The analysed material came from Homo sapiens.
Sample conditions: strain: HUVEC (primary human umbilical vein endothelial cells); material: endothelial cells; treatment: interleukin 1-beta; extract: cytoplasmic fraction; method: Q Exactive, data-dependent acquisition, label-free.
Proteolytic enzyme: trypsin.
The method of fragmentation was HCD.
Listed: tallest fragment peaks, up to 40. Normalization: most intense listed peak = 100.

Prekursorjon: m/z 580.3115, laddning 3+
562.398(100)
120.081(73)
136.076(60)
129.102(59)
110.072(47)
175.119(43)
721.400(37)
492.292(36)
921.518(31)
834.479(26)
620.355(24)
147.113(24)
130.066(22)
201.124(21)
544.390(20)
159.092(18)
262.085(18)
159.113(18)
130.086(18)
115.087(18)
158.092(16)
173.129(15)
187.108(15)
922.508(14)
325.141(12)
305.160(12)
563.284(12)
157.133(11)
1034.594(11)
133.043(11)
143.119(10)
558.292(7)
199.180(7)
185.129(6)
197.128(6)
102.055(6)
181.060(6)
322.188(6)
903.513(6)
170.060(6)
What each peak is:
120.081	Imm-F
175.119	y(1)
721.400	y(6)
492.292	y(4)
921.518	y(8)
834.479	y(7)
620.355	y(5)
159.113	a(2)
158.092	y(1)-NH3
187.108	b(2)
305.160	y(2)-NH3
1034.594	y(9)
558.292	b(6)
322.188	y(2)
903.513	y(8)-H2O
Best hit: VSGSINM(ox)LSLTQGLFR
ID confidence: confident
Other contenders: none
Modifications: oxidation on M7 | Molecular formula: C75H127N21O24S | Theoretical neutral mass: 1737.9084 Da | Precursor error: +2.5 ppm | Matched intensity: 40% | From protein: Small ribosomal subunit protein uS5m (MRPS5, P82675) | Protein positions: 336-351 | Organism: Homo sapiens | Residues whose order the peaks leave open: V1-S2, G3-N6, G13-L14